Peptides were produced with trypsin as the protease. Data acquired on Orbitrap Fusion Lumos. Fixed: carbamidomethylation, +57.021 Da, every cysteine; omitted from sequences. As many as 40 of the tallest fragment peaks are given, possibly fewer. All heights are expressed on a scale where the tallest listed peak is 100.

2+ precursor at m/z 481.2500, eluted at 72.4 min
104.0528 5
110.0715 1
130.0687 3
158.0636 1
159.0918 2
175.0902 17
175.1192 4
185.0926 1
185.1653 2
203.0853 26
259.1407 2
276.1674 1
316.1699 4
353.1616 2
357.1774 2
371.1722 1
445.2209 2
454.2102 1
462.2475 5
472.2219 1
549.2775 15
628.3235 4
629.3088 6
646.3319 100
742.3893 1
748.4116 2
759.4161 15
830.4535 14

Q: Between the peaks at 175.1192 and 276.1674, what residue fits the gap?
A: The spacing of 101.0482 matches threonine (T), whose residue mass is 101.0477.

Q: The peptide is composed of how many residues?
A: 8 residues long.

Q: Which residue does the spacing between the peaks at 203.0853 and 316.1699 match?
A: The residue mass of leucine or isoleucine (L/I) is 113.0841, which matches the gap of 113.0846.

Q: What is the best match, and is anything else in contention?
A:
1. MALPSWTR (99%)

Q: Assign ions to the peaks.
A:
* 104.0528 = imm M
* 159.0918 = imm W
* 175.0902 = a2
* 175.1192 = y1
* 185.0926 = internal PS
* 203.0853 = b2
* 259.1407 = y2-NH3
* 276.1674 = y2
* 316.1699 = b3
* 353.1616 = internal PSW-H2O
* 371.1722 = internal PSW
* 445.2209 = y3-NH3
* 462.2475 = y3
* 472.2219 = internal PSWT
* 549.2775 = y4
* 628.3235 = y5-H2O
* 629.3088 = y5-NH3
* 646.3319 = y5
* 742.3893 = y6-NH3
* 759.4161 = y6
* 830.4535 = y7

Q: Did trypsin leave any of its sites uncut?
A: The peptide contains none.

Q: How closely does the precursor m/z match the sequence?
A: The theoretical value, m/z 481.2498, yields a relative error of +0.3 ppm.